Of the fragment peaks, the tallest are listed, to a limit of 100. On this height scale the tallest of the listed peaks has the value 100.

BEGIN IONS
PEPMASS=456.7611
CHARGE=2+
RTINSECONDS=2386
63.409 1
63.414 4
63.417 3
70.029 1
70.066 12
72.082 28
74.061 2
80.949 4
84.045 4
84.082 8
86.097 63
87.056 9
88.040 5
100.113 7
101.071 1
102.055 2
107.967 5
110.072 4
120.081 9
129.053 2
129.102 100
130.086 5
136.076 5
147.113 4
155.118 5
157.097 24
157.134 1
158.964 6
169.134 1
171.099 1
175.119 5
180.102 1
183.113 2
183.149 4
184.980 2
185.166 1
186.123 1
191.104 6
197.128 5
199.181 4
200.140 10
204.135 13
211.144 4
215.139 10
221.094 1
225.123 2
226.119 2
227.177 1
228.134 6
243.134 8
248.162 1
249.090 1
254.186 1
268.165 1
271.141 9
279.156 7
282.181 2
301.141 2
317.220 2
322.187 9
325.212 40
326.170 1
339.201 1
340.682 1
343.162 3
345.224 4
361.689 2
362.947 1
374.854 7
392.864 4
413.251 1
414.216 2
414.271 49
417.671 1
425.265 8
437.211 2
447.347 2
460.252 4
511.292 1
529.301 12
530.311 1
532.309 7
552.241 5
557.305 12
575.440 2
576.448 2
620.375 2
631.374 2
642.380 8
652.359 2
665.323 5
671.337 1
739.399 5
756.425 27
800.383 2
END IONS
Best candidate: GVNLDPLGK, high
PTMs: none
Formula: C40H69N11O13
From protein: 28S rRNA (cytosine(4447)-C(5))-methyltransferase (NOP2, P46087)
Organism: Homo sapiens
Precursor neutral mass: 911.508 Da
Residues whose order the peaks leave open: G1-V2
Labelled peaks:
  70.066 P immonium
  72.082 V immonium
  84.082 K-NH3 immonium
  86.097 L/I immonium
  87.056 N immonium
  88.040 D immonium
  129.102 a2+
  130.086 y1-NH3+
  147.113 y1+
  157.097 b2+
  183.149 PL-CO internal
  186.123 y2-H2O+
  200.140 NL-CO internal
  204.135 y2+
  211.144 PL internal
  228.134 NL internal
  268.165 PLG internal
  271.141 b3+
  317.220 y3+
  326.170 LDP internal
  343.162 NLD internal
  414.271 y4+
  511.292 y5-H2O+
  529.301 y5+
  642.380 y6+
  739.399 y7-NH3+
  756.425 y7+

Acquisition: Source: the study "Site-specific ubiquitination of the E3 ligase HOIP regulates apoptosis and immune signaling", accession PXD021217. Species sampled: Homo sapiens. Experimental condition: strain: HEK293T; material: cells; extract: GST-linear TUBE pulldown, in-gel tryptic digest. Cleavage enzyme: trypsin. MS/MS on Q Exactive, fragmentation by HCD.